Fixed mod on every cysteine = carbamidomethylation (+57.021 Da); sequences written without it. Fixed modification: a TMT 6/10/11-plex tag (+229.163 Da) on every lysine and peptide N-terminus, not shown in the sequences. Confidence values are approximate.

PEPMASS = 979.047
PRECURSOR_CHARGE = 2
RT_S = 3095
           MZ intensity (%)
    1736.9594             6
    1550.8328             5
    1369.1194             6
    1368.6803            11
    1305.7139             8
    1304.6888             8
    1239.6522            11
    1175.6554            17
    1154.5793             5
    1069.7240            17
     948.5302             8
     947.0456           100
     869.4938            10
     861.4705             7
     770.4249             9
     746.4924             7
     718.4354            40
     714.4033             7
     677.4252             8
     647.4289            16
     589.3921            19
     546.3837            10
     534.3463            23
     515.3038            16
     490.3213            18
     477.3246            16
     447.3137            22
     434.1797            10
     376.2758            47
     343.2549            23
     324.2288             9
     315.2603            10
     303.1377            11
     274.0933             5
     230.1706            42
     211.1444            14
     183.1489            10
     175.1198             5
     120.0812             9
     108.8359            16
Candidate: LFVEPLEEFM(ox)TK
Probability: 0.99
Alternative assignments: none close
Modifications: oxidation on M10
Chemical formula: C86[13C]8H147N15[15N]2O25S
Intensity explained: 57%
Observed mass: 1956.079 Da
Labelled peaks: 376.2758 -> y1 | 477.3246 -> y2 | 1239.6522 -> y8 | 343.2549 -> b1 | 490.3213 -> b2 | 589.3921 -> b3 | 718.4354 -> b4 | 1175.6554 -> y8-CH4SO | 1304.6888 -> y9-CH4SO | 1550.8328 -> y11-CH4SO | 315.2603 -> a1 | 947.0456 -> p-CH4SO²⁺ | 120.0812 -> imm(F) | 230.1706 -> tag ion

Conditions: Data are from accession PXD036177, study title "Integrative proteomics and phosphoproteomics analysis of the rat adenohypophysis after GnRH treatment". The sample originates from Rattus norvegicus. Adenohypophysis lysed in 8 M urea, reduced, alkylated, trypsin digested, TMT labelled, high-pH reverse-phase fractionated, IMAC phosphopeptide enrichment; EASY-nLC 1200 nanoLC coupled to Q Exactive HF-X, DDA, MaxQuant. Sample conditions: material: adenohypophysis; multiplexed conditions: negative control and GnRH (gonadorelin) treated. Digestion of the proteins employed trypsin. How were the ions fragmented? By HCD.